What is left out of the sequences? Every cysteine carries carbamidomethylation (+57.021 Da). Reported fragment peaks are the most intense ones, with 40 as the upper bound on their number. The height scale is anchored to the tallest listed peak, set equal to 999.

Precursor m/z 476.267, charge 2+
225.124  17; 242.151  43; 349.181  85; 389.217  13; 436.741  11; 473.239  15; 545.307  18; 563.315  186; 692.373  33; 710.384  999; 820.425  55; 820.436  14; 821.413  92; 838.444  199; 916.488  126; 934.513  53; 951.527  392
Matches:
* LQFK[+86.0368]SSR, high, 90%
Modified residues: hydroxyisobutyrylation on K4; Elemental formula: C42H70N12O13; Explained intensity: 89%; Cleavages seen: 4 of 6; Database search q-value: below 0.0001; Taxon: Mus musculus; Precursor neutral mass: 950.519 Da; Residues the ladder does not order: S5-R7
Assignments:
710.384,y5
951.527,precursor
838.444,y6
563.315,y4
821.413,y6-NH3
349.181,y3
242.151,b2
692.373,y5-H2O
545.307,y4-H2O
225.124,b2-NH3
820.436,y6-H2O
389.217,b3

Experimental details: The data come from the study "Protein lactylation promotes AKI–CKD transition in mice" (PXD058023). The sample was prepared from Mus musculus. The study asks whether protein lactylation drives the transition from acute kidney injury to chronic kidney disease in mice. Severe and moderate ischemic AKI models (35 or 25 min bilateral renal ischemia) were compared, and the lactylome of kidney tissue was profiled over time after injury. The sample: material: kidney. The peptides result from digestion with trypsin. The instrument in this experiment was timsTOF Pro. Note that fragments of known charge are reported as if singly charged.